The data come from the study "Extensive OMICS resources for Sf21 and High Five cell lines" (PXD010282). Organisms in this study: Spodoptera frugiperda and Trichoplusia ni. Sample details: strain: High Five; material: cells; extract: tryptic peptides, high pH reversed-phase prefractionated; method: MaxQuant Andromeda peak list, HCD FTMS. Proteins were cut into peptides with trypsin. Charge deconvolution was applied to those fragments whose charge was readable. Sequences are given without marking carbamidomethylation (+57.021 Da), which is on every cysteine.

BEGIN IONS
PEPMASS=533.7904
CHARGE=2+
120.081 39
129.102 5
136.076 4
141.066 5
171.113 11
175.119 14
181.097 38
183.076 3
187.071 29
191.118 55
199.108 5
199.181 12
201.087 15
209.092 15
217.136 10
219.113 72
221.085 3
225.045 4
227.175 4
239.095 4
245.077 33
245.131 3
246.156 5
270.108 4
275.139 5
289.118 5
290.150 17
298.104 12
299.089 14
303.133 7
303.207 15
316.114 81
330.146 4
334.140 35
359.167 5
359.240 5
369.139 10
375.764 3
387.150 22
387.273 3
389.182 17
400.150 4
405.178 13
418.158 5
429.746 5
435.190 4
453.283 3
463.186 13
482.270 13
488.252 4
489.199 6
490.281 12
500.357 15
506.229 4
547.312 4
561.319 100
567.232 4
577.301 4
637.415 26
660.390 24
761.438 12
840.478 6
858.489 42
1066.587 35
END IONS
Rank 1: (pyro)-QPPTVAMLAR (prob. 0.99)
Mods: cyclisation to pyroglutamate on the N-terminus
Calculated monoisotopic mass: 1065.5641 Da
Mass error: +2.0 ppm
Intensity explained: 30%
Protein match: Rho guanine nucleotide exchange factor 1-like isoform X1 (LOC113497288, A0A7E5VW62)
Neutral mass: 1065.566 Da
Order not shown by the fragments: Q1-P2
Peak assignments: y1 175.119; a2 181.097; b2 209.092; y2 246.156; b3-17 289.118; y3 359.240; b4-18 389.182; y8^2 429.746; b5-18 488.252; y4 490.281; y5 561.319; b6 577.301; y6 660.390; y7 761.438; y8-18 840.478; y8 858.489